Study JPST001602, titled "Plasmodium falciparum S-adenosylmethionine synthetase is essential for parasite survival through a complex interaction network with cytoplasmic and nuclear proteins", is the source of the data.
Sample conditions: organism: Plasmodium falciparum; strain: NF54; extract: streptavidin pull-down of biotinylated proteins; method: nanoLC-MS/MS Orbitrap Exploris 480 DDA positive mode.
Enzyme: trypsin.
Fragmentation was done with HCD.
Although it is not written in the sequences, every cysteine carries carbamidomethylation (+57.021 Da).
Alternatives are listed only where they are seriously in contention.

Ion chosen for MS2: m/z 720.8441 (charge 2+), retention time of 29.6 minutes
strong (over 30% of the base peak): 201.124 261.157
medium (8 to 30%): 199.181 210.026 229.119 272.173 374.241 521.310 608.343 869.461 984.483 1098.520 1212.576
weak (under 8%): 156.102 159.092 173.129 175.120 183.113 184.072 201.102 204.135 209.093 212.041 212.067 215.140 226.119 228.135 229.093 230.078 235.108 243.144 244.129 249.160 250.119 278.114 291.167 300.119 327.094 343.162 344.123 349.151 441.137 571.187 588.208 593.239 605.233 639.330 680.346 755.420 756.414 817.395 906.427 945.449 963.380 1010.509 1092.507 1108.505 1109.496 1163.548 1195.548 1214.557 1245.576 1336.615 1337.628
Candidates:
#1 DINNDNFSFINK 99%
PTMs: none | Elemental formula: C63H93N17O22 | Precursor error: +3.8 ppm | Bond coverage: 8 of 11 | Observed mass: 1439.674 Da | Order not fixed by the main ion series: D1-I2, N6-F7, N11-K12
Fragment matches: {"a2": 201.124, "internal-IN": 228.135, "internal-NN": 229.093, "b2": 229.119, "internal-ND": 230.078, "internal-FS": 235.108, "y2-18": 243.144, "y2-17": 244.129, "y2": 261.157, "b3": 343.162, "internal-NND": 344.123, "internal-NFS": 349.151, "y3": 374.241, "y4": 521.310, "y5": 608.343, "y7": 869.461, "y8": 984.483, "y9": 1098.520, "y10-17": 1195.548, "y10": 1212.576}